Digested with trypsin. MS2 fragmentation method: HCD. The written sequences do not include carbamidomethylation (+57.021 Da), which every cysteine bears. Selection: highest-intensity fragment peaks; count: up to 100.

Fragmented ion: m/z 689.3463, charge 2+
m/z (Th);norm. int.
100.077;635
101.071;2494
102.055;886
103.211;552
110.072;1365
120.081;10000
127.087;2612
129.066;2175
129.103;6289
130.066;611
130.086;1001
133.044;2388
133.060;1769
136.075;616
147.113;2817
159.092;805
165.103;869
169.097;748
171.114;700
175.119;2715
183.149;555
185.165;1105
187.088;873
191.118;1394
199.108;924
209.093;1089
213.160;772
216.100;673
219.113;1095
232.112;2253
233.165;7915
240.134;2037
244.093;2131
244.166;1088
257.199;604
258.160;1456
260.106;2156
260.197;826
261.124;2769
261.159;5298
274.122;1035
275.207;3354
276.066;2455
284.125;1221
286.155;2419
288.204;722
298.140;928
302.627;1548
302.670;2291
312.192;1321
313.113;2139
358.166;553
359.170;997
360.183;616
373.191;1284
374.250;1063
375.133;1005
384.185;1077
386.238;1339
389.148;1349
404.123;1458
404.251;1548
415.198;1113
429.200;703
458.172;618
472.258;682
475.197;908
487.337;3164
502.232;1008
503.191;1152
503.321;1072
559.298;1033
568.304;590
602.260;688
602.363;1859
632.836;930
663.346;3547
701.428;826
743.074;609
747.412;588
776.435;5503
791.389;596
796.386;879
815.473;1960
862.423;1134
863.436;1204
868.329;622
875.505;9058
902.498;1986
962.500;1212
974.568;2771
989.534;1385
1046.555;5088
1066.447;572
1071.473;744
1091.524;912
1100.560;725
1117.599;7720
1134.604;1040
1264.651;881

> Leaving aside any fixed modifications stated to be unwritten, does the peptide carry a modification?
The answer is no.

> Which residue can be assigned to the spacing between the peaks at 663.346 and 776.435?
Between the peaks lies a gap of 113.089, matching leucine or isoleucine (L/I), for which the residue mass is 113.084.

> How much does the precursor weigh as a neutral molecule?
(m/z − 1.00728) × 2 = 1376.678 Da.

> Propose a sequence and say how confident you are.
GADCVVLCVEKK - 0.99

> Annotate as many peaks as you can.
101.071 → a2
102.055 → E immonium
129.066 → b2
129.103 → y1-H2O
130.086 → y1-NH3
133.044 → C(cam) immonium
147.113 → y1
216.100 → a3
244.093 → b3
257.199 → y2-H2O
275.207 → y2
373.191 → internal-VLC
375.133 → internal-DCV
386.238 → y3-H2O
389.148 → internal-CVE
404.123 → b4
404.251 → y3
472.258 → internal-CVVL
475.197 → a5
502.232 → internal-LCVE
503.191 → b5
503.321 → y4
602.260 → b6
663.346 → y5
776.435 → y6
875.505 → y7
974.568 → y8
1134.604 → y9

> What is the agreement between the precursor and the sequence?
The calculated value is m/z 689.3469, and the resulting error is -0.8 ppm.